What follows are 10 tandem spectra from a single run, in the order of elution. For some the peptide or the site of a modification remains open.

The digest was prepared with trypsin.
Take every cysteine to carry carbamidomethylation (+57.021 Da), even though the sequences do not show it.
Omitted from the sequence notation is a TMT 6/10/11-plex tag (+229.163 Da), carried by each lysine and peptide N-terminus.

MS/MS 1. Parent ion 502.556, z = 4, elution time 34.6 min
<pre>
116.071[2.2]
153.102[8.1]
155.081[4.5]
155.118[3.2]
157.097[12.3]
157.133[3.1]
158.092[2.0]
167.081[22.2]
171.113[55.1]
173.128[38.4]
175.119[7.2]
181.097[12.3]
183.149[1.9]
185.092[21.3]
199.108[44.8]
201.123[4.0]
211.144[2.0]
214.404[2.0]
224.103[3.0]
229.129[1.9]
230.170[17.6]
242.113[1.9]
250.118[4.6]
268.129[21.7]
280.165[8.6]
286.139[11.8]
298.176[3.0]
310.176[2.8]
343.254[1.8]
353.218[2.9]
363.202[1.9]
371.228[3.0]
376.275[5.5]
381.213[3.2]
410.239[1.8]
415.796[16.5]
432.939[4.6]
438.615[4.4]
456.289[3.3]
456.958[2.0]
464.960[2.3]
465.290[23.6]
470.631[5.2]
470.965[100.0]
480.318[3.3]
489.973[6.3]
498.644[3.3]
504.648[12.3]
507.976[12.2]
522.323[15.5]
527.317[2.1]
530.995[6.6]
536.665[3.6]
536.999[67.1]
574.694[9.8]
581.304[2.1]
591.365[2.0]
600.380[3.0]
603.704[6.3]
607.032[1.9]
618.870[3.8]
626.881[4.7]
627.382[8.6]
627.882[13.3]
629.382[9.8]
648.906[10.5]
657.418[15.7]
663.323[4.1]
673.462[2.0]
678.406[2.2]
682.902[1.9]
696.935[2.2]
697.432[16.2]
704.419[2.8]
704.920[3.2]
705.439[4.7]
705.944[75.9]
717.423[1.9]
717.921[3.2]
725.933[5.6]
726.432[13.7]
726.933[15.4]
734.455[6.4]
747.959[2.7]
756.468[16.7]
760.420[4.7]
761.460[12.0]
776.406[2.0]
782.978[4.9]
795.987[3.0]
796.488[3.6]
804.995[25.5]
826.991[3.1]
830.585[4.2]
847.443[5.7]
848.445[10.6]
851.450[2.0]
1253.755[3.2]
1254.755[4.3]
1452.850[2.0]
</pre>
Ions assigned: nothing assigned
Best hit: no peptide assigned

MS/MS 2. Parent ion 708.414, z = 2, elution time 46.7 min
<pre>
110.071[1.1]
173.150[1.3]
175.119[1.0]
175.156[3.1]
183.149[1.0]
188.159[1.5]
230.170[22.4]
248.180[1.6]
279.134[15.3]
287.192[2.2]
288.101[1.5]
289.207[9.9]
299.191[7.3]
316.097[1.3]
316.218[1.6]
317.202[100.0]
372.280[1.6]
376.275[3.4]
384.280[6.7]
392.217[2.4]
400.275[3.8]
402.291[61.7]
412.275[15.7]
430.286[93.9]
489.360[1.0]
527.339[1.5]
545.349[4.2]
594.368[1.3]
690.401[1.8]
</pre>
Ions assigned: nothing assigned
Best hit: no confident match

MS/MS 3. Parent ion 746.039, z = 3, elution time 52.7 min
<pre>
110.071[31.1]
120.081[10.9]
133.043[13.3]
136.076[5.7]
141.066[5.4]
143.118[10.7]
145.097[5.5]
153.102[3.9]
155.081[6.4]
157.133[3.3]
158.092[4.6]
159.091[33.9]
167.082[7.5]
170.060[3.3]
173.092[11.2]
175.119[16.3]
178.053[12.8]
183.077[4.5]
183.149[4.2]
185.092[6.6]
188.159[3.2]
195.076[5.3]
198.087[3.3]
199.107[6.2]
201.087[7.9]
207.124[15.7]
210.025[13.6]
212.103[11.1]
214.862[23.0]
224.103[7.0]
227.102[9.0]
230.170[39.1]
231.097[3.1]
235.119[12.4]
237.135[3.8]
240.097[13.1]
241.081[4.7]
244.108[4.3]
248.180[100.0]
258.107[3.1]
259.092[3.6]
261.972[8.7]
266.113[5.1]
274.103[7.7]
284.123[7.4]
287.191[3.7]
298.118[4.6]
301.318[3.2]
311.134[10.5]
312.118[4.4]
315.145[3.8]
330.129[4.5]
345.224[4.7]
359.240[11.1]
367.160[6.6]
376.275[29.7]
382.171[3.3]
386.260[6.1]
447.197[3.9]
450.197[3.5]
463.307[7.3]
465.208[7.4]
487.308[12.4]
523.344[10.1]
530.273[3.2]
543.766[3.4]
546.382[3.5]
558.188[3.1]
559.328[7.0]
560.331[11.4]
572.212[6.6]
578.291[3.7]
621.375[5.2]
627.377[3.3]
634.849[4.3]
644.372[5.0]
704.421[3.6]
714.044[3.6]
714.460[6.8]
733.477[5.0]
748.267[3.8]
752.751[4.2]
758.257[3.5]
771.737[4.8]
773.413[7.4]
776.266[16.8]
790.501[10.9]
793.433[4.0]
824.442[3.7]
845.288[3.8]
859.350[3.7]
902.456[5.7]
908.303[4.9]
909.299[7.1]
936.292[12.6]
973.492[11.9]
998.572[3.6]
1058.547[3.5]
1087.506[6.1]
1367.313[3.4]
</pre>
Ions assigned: nothing assigned
Best hit: no reliable match

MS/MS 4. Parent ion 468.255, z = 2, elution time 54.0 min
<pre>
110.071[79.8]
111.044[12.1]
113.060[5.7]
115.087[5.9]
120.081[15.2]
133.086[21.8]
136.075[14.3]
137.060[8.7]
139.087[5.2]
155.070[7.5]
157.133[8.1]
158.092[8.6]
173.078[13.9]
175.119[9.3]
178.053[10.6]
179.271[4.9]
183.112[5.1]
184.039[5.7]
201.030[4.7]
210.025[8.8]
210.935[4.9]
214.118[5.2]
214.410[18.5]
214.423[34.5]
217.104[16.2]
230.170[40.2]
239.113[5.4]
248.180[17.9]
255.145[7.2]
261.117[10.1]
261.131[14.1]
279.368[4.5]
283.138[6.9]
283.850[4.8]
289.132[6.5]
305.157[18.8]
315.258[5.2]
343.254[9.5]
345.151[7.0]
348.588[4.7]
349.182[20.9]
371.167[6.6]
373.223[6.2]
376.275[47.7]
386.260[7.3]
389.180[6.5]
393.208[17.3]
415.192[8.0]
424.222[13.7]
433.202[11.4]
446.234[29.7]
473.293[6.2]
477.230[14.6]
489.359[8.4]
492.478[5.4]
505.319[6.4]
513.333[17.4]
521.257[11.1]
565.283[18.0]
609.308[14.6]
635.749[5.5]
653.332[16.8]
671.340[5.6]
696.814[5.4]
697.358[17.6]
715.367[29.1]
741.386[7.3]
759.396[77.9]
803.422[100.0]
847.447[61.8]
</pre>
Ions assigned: nothing assigned
Best hit: no confident match

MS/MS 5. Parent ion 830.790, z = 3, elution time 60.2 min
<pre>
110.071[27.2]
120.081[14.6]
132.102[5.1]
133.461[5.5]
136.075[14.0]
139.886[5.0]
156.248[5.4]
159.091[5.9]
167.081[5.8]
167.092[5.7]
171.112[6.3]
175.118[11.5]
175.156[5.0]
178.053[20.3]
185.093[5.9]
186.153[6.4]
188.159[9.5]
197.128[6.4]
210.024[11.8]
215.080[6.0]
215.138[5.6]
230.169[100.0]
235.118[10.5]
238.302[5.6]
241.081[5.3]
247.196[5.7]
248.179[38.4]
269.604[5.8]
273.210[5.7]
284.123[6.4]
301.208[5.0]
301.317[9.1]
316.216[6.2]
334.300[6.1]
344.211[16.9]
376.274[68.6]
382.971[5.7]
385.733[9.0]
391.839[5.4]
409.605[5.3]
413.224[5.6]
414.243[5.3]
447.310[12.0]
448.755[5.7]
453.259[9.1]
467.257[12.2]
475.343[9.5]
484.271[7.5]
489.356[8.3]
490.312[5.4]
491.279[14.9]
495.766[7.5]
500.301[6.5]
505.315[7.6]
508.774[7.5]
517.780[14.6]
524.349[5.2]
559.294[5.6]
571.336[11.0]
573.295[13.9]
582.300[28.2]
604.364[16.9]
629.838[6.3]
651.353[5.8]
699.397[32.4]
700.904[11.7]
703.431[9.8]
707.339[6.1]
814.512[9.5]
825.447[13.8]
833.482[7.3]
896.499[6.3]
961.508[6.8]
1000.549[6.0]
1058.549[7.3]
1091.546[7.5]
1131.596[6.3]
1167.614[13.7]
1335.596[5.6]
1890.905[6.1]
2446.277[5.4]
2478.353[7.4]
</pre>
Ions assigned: {"y1": 376.27, "y2": 505.32, "y9(2+)": 700.90, "y14(2+)": 1000.55, "b1": 344.21, "b2": 491.28, "b3": 604.36, "b4": 703.43, "b6": 961.51, "a1": 316.22, "imm F": 120.08, "tag ion": 230.17}
Best hit: NFLVEEEQRQLQELEK
Est. probability: 85%
Formula: C104[13C]8H182N26[15N]2O35; Cleavages seen: 8 of 15; From protein: E3 ubiquitin-protein ligase TRIM21 (TRIM21, P19474); Location: 187-202; Protein's organism: Homo sapiens

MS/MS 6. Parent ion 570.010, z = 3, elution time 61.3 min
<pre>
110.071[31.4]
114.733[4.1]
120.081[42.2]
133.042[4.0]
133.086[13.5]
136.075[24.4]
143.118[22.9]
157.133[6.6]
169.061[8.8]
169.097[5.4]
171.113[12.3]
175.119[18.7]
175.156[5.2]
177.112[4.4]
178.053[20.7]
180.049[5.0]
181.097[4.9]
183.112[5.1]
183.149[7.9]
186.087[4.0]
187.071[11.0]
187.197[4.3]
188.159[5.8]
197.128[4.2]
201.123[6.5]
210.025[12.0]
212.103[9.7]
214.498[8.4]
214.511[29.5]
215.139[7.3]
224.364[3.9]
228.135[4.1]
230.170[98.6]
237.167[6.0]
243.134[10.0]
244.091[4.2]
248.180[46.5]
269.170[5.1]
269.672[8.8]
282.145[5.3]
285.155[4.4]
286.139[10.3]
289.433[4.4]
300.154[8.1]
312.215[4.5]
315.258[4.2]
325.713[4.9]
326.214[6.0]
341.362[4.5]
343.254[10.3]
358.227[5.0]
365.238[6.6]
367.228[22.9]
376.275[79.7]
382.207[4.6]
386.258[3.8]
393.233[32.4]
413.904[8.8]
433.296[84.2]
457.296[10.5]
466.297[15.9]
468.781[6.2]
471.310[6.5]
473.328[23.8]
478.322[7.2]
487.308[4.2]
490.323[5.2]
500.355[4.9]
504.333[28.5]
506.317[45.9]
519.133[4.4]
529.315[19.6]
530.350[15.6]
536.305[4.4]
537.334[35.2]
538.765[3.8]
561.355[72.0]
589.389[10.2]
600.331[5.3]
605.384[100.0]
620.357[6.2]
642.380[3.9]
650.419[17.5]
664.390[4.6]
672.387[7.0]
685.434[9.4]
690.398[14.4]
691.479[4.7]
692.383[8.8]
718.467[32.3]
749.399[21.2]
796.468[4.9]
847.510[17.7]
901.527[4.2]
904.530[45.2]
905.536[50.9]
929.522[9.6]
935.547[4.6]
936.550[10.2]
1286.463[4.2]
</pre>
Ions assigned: {"y1": 376.28, "y2": 433.30, "y4": 561.36, "y5": 690.40, "b1": 393.23, "b2": 506.32, "b6": 905.54, "y5-H2O": 672.39, "a1": 365.24, "a2": 478.32, "int AGG": 186.09, "imm Y": 136.08, "tag ion": 230.17}
Best hit: YISGRVLEAGGK
Est. probability: 90%
Alternatives: YIVIEGLEGAGK isolated at M+1 - 5%
More than one peptide fits the precursor and some of the fragments.
Formula: C71[13C]8H132N18[15N]2O21; Cleavages seen: 7 of 11; From protein: Actin-binding LIM protein 3 (ABLIM3, O94929); Location: 216-227; Protein's organism: Homo sapiens
Likely co-fragmented peptide: HVAILGDLQGPK [z=3] - b2 466.30, y2 473.33, y3 530.35, b3 537.33, b4 650.42, b7 935.55

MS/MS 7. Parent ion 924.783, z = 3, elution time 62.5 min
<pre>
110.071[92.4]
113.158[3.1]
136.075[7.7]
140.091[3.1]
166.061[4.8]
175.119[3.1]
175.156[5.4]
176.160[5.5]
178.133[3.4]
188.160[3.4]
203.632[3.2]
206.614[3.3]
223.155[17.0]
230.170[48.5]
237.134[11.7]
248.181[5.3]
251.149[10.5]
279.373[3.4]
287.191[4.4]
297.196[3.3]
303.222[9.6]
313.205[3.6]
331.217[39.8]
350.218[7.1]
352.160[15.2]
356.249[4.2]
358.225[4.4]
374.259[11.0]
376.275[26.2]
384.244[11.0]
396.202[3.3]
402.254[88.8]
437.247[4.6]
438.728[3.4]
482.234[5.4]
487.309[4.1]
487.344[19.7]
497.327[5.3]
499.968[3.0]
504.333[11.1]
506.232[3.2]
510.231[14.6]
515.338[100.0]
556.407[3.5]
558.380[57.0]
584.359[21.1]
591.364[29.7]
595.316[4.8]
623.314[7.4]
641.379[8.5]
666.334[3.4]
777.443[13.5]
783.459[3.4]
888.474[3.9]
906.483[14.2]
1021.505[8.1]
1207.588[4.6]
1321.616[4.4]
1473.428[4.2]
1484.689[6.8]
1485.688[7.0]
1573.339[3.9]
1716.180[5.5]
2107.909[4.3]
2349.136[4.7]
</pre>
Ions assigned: nothing assigned
Best hit: none found

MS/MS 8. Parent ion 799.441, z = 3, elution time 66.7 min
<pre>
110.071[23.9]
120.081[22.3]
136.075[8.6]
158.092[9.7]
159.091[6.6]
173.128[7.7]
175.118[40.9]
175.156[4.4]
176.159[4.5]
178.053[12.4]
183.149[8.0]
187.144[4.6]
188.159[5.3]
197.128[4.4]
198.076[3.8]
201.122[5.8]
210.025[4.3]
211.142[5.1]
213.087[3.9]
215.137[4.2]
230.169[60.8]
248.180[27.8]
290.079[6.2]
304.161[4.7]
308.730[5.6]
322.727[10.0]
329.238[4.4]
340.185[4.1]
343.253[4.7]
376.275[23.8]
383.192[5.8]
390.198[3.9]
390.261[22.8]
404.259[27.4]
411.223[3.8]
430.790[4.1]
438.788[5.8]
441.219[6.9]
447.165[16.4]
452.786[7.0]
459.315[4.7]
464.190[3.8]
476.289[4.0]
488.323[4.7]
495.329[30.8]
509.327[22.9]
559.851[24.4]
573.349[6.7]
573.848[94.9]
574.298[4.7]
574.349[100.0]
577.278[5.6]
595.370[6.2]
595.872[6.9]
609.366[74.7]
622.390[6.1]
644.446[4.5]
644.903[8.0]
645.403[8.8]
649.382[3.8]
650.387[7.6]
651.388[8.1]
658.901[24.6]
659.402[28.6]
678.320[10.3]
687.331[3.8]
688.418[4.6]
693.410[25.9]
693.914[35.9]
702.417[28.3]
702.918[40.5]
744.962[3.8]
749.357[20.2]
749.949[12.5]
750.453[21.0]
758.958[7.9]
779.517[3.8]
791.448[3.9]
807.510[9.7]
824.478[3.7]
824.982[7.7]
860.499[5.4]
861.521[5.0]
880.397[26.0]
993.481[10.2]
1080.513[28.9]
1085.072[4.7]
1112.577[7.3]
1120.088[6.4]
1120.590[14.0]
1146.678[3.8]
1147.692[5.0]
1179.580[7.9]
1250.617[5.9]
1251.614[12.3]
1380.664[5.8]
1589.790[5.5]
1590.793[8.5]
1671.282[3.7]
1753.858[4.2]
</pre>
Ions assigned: {"y1": 175.12, "y2": 304.16, "y3": 464.19, "y4": 577.28, "y5": 678.32, "y6": 749.36, "y7": 880.40, "y8": 993.48, "y9": 1080.51, "y10": 1179.58, "y11": 1250.62, "y14": 1589.79, "b2": 644.45, "b2(2+)": 322.73, "b3": 807.51, "b3(2+)": 404.26, "b4(2+)": 452.79, "b5(2+)": 509.33, "b6": 1146.68, "b6(2+)": 573.85, "b7(2+)": 609.37, "b8(2+)": 658.90, "b9(2+)": 702.42, "b10(2+)": 758.96, "b11(2+)": 824.48, "y1-NH3": 158.09, "y3-NH3": 447.17, "b8-NH3(2+)": 650.39, "b9-H2O(2+)": 693.41, "b10-H2O(2+)": 749.95, "a3": 779.52, "int SI-CO": 173.13, "int PL-CO": 183.15, "int TI-CO": 187.14, "int TI-H2O": 197.13, "int SI": 201.12, "int PL": 211.14, "int TI": 215.14, "int CE": 290.08, "int PLE": 340.19, "int PLEA": 411.22, "imm Y": 136.08, "tag ion": 230.17, "b6(2+)+i": 574.35, "b8(2+)+i": 659.40, "b9-H2O(2+)+i": 693.91, "b9(2+)+i": 702.92, "b10-H2O(2+)+i": 750.45, "y14+i": 1590.79}
Best hit: GKYPLEAVSIMATICER
Est. probability: 99%
Formula: C100[13C]8H180N24[15N]2O30S2; Cleavages seen: 15 of 16

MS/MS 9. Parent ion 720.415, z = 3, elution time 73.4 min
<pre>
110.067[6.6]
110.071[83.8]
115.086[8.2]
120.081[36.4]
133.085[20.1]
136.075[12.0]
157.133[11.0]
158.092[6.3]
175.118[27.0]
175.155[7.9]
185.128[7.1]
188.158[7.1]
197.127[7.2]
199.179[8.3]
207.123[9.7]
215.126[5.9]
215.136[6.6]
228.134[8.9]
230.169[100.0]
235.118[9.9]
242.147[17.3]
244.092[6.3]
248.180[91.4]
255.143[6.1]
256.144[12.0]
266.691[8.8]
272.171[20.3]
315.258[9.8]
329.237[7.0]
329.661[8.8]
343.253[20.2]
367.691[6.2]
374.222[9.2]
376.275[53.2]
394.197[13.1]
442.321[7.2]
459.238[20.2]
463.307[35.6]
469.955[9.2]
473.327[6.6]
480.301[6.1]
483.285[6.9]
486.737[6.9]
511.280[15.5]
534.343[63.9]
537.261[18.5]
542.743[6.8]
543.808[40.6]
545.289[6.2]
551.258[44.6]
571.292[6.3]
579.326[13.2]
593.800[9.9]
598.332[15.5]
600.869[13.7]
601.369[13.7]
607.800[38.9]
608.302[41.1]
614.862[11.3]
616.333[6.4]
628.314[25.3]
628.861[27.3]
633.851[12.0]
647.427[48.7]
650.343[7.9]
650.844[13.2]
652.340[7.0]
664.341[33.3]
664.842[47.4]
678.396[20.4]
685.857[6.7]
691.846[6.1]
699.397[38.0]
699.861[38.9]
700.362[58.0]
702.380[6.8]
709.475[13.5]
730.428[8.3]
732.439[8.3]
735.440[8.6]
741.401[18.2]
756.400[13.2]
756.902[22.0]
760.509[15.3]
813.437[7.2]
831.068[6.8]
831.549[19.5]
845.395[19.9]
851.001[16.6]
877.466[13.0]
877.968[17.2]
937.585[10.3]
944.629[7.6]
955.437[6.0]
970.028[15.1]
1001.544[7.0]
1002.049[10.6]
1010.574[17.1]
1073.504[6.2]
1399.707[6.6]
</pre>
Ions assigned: nothing assigned
Best hit: unknown

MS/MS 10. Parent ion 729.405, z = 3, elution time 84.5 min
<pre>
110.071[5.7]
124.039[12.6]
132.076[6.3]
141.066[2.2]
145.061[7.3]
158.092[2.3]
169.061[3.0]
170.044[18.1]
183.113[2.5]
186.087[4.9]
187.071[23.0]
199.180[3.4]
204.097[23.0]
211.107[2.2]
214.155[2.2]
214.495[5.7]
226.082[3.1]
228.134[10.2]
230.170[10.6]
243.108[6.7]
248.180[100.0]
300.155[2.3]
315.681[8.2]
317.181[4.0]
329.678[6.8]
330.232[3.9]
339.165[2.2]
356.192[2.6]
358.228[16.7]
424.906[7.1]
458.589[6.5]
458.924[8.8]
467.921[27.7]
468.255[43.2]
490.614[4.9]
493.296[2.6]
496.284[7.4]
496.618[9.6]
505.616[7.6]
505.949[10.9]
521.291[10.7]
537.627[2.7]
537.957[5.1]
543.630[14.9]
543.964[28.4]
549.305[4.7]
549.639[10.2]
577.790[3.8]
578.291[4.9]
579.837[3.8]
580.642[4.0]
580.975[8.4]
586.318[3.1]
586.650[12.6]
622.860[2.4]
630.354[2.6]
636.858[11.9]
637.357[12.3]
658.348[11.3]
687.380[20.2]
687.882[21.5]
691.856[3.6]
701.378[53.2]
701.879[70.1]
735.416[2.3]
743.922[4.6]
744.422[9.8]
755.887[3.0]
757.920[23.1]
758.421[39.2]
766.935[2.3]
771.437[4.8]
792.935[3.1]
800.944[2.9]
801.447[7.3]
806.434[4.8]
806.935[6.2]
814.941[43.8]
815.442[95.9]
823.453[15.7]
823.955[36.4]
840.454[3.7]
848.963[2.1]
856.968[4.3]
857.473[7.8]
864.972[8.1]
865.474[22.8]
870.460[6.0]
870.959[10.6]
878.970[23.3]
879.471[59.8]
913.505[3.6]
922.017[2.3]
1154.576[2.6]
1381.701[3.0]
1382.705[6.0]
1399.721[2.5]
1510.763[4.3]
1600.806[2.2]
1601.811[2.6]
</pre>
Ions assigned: nothing assigned
Best hit: no reliable match